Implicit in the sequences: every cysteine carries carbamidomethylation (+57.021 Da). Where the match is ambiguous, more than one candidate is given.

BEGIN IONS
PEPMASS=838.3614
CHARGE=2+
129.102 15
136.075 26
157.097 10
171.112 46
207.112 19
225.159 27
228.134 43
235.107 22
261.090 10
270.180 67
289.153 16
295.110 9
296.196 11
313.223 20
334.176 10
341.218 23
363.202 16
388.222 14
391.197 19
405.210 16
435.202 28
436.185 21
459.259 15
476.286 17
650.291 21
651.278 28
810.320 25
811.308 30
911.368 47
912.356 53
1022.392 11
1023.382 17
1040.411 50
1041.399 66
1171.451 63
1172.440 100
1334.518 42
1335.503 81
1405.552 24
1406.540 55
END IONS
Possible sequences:
1) IGVAYMETCSQCQ[+0.9840]K - 50%
2) IGVAYMETCSQ[+0.9840]CQK - 50%
Precursor neutral mass: 1674.708 Da
Annotated peaks for the first candidate: 1172.440 [y(9)], 1335.503 [y(10)], 270.180 [b(3)], 1041.399 [y(8)], 1406.540 [y(11)], 912.356 [y(7)], 171.112 [b(2)], 228.134 [internal-GVA], 811.308 [y(6)], 651.278 [y(5)], 136.075 [immonium Y], 341.218 [b(4)], 235.107 [internal-AY], 436.185 [y(3)], 313.223 [a(4)], 207.112 [internal-AY-CO], 391.197 [internal-GVAY], 1023.382 [y(8)-H2O], 129.102 [y(1)-H2O], 334.176 [internal-VAY], 157.097 [internal-GV], 261.090 [internal-ME], 295.110 [internal-YM]

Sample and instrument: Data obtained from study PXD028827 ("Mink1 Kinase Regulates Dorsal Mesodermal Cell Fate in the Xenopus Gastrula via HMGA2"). Sample source (organism): Xenopus tropicalis. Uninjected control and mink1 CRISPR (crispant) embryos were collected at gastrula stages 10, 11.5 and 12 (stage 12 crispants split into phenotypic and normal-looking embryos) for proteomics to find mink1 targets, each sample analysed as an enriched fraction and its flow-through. Recorded for this sample: material: whole embryo lysate, soluble fraction; genotype: mink1 crispant; treatment: Cas9 with mink1 sgRNA injection; time: stage 12. The peptides were measured on LTQ Orbitrap Elite.